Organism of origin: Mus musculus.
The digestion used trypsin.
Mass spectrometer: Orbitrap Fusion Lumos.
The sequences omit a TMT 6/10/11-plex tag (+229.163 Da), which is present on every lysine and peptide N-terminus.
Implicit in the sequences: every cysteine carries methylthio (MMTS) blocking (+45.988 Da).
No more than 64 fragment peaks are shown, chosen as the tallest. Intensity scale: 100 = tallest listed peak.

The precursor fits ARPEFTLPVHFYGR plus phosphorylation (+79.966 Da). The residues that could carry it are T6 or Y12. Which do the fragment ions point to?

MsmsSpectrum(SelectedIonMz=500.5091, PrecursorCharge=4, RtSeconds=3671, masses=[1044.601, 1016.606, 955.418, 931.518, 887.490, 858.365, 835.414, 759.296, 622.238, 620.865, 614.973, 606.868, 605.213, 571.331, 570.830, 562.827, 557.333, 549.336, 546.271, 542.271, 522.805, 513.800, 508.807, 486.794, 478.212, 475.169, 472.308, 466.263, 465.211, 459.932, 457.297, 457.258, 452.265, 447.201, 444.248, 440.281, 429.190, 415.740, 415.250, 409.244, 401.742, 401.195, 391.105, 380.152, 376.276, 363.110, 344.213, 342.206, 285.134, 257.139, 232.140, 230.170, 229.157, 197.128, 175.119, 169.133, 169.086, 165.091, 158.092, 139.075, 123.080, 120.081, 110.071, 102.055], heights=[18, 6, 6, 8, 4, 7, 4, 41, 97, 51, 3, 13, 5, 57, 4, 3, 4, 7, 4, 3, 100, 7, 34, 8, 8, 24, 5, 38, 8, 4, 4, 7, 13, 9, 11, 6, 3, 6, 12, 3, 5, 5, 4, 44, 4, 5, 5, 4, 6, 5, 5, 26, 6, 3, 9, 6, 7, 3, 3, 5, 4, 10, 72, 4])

ARPEFTLPVHFY[+79.9663]GR, with Y12 as the site. The ions b7++ at 522.805, b8++ at 571.331 and y4 at 622.238 fit Y12 and not T6.

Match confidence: firm
What each peak is: 102.055 E immonium; 110.071 H immonium; 120.081 F immonium; 158.092 y1-NH3; 169.133 PV-CO internal; 175.119 y1; 197.128 PV internal; 229.157 b2++; 230.170 tag ion; 232.140 y2; 257.139 HF-CO internal; 285.134 HF internal; 342.206 b4++; 363.110 FY[+79.9663]-CO internal; 380.152 y5++; 391.105 FY[+79.9663] internal; 415.740 b5++; 440.281 b2-NH3; 457.258 b6-H2O++; 459.932 b10+++; 466.263 b6++; 475.169 y3; 478.212 y7++; 513.800 b7-H2O++; 522.805 b7++; 571.331 b8++; 605.213 y4-NH3; 620.865 b9++; 622.238 y4; 759.296 y5; 858.365 y6; 931.518 b6; 955.418 y7; 1016.606 a7; 1044.601 b7